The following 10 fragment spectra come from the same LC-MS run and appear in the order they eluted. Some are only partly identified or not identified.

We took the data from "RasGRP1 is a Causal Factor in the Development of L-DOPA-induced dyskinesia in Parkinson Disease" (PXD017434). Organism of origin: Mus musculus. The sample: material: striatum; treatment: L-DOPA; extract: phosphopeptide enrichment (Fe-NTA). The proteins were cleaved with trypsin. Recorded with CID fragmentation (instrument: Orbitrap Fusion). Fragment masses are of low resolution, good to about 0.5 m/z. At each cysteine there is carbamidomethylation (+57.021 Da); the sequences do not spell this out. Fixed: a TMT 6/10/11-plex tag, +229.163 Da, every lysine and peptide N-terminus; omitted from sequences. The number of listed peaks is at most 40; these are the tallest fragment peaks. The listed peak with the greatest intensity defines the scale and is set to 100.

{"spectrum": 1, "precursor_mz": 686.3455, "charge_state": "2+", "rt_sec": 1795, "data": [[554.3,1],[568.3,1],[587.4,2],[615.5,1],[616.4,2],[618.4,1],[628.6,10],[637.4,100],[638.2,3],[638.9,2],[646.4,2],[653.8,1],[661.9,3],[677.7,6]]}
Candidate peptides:
1. RLS(ph)TEEATR (prob. 30%)
2. RLSTEEAT(ph)R (prob. 20%)
3. RLST(ph)EEATR (prob. 10%)
Too few site-determining ions to place the modification firmly.
Assigned peaks, taking the likeliest candidate: b3-H3PO4 (568.3), p-H3PO4++ (637.4)

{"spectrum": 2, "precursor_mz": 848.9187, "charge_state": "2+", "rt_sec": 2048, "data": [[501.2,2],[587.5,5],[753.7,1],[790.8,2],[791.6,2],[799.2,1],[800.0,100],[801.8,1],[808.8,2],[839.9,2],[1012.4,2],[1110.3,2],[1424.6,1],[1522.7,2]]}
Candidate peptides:
1. KPS(ph)SEEGGPDR (prob. 55%)
2. KPSS(ph)EEGGPDR (prob. 35%)
Too few site-determining ions to place the modification firmly.
Assigned peaks, taking the likeliest candidate: b1 (587.5), p-H3PO4++ (800.0), y10-H3PO4 (1012.4), y10 (1110.3), b10-H3PO4 (1424.6), b10 (1522.7)

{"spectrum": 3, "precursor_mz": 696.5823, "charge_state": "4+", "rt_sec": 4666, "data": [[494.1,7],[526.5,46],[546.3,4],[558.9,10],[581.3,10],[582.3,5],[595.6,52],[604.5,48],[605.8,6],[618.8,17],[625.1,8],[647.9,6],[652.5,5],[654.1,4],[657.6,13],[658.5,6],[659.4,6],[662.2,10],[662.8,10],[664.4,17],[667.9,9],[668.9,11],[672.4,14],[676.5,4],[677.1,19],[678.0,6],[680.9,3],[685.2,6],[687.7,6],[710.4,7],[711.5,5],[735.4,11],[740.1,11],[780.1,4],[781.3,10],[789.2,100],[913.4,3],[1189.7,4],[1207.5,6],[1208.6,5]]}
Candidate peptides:
1. KSIS(ph)HPESGDPPTMAEGEGYR (prob. 60%)
2. KS(ph)ISHPESGDPPTMAEGEGYR (prob. 30%)
3. KSISHPES(ph)GDPPTMAEGEGYR (prob. 5%)
Too few site-determining ions to place the modification firmly.
Protein match: Acyl-coenzyme A thioesterase 11 (Acot11, Q8VHQ9)
Assigned peaks, taking the likeliest candidate: b10+++ (526.5), b11+++ (558.9), y5 (581.3), y11++ (604.5), b8-H3PO4++ (654.1), y12++ (662.2), p-H3PO4++++ (672.4), y6 (710.4), b16+++ (735.4), b10-H3PO4++ (740.1), b10-H2O++ (780.1), y7 (781.3), b10++ (789.2), y11 (1207.5), y11 isotope (1208.6)

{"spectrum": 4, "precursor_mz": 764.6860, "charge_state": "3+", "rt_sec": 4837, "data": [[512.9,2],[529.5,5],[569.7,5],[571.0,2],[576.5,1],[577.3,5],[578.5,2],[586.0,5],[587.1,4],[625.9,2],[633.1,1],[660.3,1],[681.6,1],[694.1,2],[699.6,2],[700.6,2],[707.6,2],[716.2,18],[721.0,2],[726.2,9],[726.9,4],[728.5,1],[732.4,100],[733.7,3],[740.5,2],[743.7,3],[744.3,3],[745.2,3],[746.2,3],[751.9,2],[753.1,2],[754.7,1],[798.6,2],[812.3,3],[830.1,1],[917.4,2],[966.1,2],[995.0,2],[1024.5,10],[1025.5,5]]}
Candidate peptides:
1. DQFGS(ph)SHSLPEVQQHMR (prob. 35%)
2. DQFGSS(ph)HSLPEVQQHMR (prob. 35%)
3. DQFGSSHS(ph)LPEVQQHMR (prob. 20%)
Too few site-determining ions to place the modification firmly.
Protein match: Protein piccolo (Pclo, Q9QYX7)
Assigned peaks, taking the likeliest candidate: b8-H3PO4++ (529.5), b9-H3PO4++ (586.0), y12-H2O++ or y12-NH3++ (716.2), p-H3PO4+++ (732.4), b13-H3PO4++ (812.3), y8 (1024.5), y8 isotope (1025.5)

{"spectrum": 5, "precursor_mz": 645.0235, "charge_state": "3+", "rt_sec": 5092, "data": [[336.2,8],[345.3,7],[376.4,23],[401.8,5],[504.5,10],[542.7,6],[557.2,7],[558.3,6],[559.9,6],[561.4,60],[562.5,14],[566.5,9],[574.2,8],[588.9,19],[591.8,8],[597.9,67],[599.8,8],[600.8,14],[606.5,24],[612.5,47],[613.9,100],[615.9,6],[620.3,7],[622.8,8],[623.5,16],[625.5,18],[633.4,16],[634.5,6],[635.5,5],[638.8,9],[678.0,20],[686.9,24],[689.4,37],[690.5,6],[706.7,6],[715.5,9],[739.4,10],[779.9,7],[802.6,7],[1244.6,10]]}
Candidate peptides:
1. VQTT(ph)PPPTIQGQK (prob. 90%)
2. VQT(ph)TPPPTIQGQK (prob. 5%)
Too few site-determining ions to place the modification firmly.
Protein match: AP2-associated protein kinase 1 (Aak1, Q3UHJ0)
Assigned peaks, taking the likeliest candidate: y4++ (345.3), y1 (376.4), y5++ (401.8), y2 (504.5), b8-H2O++ (557.2), y3 (561.4), y3 isotope (562.5), b8++ (566.5), y9-H2O++ (588.9), y9++ (597.9), p-H3PO4+++ (612.5), b9-H2O++ (613.9), b9++ (622.8), b10-H2O++ (678.0), b10++ (686.9), y4 (689.4), y4 isotope (690.5), b11++ (715.5), b4 (739.4), y5 (802.6), b9 (1244.6)

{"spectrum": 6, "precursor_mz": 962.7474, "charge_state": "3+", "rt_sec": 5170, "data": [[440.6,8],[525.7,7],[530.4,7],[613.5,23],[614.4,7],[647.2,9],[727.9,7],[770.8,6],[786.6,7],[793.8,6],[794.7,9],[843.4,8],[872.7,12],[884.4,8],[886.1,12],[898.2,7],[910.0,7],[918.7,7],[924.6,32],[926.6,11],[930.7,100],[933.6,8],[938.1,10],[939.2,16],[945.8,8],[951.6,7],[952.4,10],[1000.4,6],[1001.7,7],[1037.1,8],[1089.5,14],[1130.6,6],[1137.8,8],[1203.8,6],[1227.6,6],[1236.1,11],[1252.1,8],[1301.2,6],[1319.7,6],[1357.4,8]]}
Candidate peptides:
1. YHHVNS(ph)YDEDDTTEEEPVEIR (prob. 80%)
Assigned peaks: b5++ (440.6), b2 (530.4), y5 (613.5), b9++ (727.9), y19+++ (786.6), b11-H3PO4++ (793.8), b12-H2O++ (884.4), y8 (1000.4), b8-H3PO4 (1227.6)

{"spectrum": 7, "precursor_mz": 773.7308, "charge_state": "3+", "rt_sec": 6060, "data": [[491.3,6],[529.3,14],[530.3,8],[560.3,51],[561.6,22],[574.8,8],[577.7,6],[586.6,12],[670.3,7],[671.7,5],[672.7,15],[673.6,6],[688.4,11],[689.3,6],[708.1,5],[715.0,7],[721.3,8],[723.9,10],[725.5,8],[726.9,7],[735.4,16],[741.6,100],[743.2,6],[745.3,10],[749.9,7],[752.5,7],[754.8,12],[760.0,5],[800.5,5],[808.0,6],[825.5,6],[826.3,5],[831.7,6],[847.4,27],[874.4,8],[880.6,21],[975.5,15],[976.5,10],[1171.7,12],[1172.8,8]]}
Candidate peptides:
1. ETS(ph)PISSHPVTWQPSK (prob. 65%)
2. ETSPISS(ph)HPVTWQPSK (prob. 15%)
3. ETSPIS(ph)SHPVTWQPSK (prob. 10%)
4. ET(ph)SPISSHPVTWQPSK (prob. 5%)
Too few site-determining ions to place the modification firmly.
Protein match: Regulating synaptic membrane exocytosis protein 1 (Rims1, Q99NE5)
Assigned peaks, taking the likeliest candidate: b3-H3PO4 (529.3), y3 (560.3), y8++ (586.6), y4-H2O (670.3), b10++ (672.7), y4 (688.4), b13-H3PO4++ (831.7), y13++ (847.4), y5 (874.4), b13++ (880.6), y6 (975.5), y6 isotope (976.5), y8 (1171.7), y8 isotope (1172.8)

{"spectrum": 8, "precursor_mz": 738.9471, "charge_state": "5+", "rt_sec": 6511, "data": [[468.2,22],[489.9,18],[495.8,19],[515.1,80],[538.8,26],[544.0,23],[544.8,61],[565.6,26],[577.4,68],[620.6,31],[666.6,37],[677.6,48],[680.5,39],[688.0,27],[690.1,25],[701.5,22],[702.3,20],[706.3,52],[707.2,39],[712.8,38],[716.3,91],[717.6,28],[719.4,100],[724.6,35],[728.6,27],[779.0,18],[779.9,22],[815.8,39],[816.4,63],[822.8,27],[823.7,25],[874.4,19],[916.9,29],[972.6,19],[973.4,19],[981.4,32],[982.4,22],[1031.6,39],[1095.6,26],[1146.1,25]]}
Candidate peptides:
1. KAEGATLSNATGAVESTSQAGDRGS(ph)VSSY(ph)DR (prob. 40%)
2. KAEGATLSNATGAVESTSQAGDRGS(ph)VSS(ph)YDR (prob. 15%)
3. KAEGATLSNATGAVESTSQAGDRGS(ph)VS(ph)SYDR (prob. 10%)
4. KAEGATLSNATGAVESTS(ph)QAGDRGSVSS(ph)YDR (prob. 5%)
Too few site-determining ions to place the modification firmly.
Assigned peaks, taking the likeliest candidate: b7++ (565.6), b10++ (701.5), p-H3PO4^5 (719.4), y14++ (822.8), y16++ (916.9), y17-H2O++ (972.6), y17++ (981.4)

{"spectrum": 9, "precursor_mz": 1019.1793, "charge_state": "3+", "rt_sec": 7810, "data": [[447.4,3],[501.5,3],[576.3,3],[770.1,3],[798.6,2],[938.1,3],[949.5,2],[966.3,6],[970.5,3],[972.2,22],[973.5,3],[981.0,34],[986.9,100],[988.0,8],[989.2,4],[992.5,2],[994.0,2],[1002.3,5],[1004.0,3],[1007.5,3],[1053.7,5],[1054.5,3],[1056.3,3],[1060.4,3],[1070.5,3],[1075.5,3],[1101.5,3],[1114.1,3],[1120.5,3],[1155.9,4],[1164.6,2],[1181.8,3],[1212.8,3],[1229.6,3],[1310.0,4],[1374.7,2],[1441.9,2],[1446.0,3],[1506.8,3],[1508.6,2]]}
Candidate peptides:
1. TTS(ph)FAESCKPVQQPSAFGSMK (prob. 35%)
2. TT(ph)SFAESCKPVQQPSAFGSMK (prob. 20%)
3. T(ph)TSFAESCKPVQQPSAFGSMK (prob. 20%)
4. TTSFAES(ph)CKPVQQPSAFGSMK (prob. 10%)
Too few site-determining ions to place the modification firmly.
Protein match: Glycogen synthase kinase-3 beta (Gsk3b, Q9WV60)
Assigned peaks, taking the likeliest candidate: b3-H3PO4 (501.5), y5 (798.6), b12++ (938.1), p-H3PO4+++ (986.9), y8 (1053.7), y8 isotope (1054.5), y17++ (1155.9), y9 (1181.8), y18++ (1229.6), y10 (1310.0)

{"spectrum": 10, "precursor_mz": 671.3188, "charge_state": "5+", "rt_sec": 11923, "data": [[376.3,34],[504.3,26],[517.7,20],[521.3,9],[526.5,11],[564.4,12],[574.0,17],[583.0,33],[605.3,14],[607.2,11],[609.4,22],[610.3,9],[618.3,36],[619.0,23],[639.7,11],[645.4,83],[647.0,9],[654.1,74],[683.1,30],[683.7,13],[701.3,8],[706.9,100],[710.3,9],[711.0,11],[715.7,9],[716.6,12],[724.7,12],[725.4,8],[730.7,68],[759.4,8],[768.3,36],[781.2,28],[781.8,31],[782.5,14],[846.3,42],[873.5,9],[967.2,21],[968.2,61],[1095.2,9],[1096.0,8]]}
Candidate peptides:
1. SEPSS(ph)PDHGSSAIEQDLAALDAEMTQK (prob. 65%)
2. SEPS(ph)SPDHGSSAIEQDLAALDAEMTQK (prob. 15%)
3. S(ph)EPSSPDHGSSAIEQDLAALDAEMTQK (prob. 5%)
Too few site-determining ions to place the modification firmly.
Assigned peaks, taking the likeliest candidate: y1 (376.3), y2 (504.3), y7++ (526.5), b8++ (574.0), y8++ (583.0), y3 (605.3), y9++ (618.3), y10++ (654.1), y11-H2O++ (701.3), y11++ (710.3), b12++ (724.7), b13++ (781.8), b14++ (846.3), b16++ (967.2), b19++ or y19-H2O++ (1095.2)